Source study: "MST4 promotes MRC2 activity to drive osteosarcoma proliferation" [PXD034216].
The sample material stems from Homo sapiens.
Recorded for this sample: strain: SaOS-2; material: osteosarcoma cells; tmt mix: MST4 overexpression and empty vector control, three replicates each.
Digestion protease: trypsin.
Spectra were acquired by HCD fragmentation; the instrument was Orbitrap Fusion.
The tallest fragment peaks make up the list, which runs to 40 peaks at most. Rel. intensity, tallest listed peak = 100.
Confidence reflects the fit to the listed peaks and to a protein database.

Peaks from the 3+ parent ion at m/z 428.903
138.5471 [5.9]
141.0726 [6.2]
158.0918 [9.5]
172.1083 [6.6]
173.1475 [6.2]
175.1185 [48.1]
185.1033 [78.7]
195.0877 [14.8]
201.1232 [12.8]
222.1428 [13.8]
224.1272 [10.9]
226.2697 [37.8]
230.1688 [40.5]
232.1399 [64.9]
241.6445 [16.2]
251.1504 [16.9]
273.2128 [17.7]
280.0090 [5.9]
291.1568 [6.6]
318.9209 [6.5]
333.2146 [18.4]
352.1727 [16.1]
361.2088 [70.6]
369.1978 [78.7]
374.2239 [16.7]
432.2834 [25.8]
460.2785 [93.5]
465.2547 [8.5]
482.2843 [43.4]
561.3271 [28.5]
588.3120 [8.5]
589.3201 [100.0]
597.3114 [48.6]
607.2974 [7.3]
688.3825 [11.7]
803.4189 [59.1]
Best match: [TMT6plex]-MVEVDLHGR
Estimated probability: 99%
Modified residues: a TMT 6/10/11-plex tag on the N-terminus
Backbone bonds with an ion: 8 of 8
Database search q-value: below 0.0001
Source protein: Peregrin (BRPF1, P55201)
Protein positions: 98-106
Protein's organism: Homo sapiens
Measured neutral mass: 1283.687 Da
Order not shown by the fragments: none
Explained peaks:
- 158.0918: y1-NH3+
- 175.1185: y1+
- 185.1033: y3++
- 195.0877: int HG
- 230.1688: tag ion
- 232.1399: y2+
- 241.6445: y4++
- 251.1504: int LH
- 333.2146: a1+
- 352.1727: y3-NH3+
- 361.2088: b1+
- 369.1978: y3+
- 432.2834: a2+
- 460.2785: b2+
- 465.2547: y4-NH3+
- 482.2843: y4+
- 561.3271: a3+
- 589.3201: b3+
- 597.3114: y5+
- 688.3825: b4+
- 803.4189: b5+